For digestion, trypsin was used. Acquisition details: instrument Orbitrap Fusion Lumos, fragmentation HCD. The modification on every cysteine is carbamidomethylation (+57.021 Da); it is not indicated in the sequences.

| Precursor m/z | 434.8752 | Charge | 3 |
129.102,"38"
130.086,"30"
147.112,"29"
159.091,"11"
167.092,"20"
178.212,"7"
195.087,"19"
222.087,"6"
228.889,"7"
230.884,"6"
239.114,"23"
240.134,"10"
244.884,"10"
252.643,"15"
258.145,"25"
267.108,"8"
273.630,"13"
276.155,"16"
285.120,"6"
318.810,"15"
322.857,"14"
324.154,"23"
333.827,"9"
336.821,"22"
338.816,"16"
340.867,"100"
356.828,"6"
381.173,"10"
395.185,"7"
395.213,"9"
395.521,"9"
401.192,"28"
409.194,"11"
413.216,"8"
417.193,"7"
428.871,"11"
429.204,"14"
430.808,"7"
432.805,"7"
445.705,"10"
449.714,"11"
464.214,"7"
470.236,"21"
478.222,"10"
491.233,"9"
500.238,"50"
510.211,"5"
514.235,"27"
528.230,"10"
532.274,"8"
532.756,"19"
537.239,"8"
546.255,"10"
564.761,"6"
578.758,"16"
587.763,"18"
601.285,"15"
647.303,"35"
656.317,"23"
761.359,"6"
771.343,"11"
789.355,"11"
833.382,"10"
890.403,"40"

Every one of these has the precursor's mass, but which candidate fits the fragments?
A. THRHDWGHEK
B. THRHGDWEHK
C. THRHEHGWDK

It's A: THRHDWGHEK. Matched b and y ions by option: 19 for A, 11 for B and 8 for C.

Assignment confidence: almost certain, 99%
Ion assignments: 147.11: y1, 276.16: y2, 413.22: y3, 470.24: y4, 656.32: y5, 771.34: y6, 532.76: y8^2, 601.29: y9^2, 401.19: y9^3, 239.11: b2, 395.21: b3, 532.27: b4, 647.30: b5, 324.15: b5^2, 833.38: b6, 417.19: b6^2, 890.40: b7, 445.71: b7^2, 514.24: b8^2, 578.76: b9^2, 129.10: y1-H2O, 130.09: y1-NH3, 258.15: y2-H2O, 428.87: precursor-H2O^3, 429.20: precursor-NH3^3, 167.09: internal GH-CO, 195.09: internal GH, 267.11: internal HE, 409.19: internal RHD, 510.21: internal WGHE, 546.26: internal HRHD, 159.09: W immonium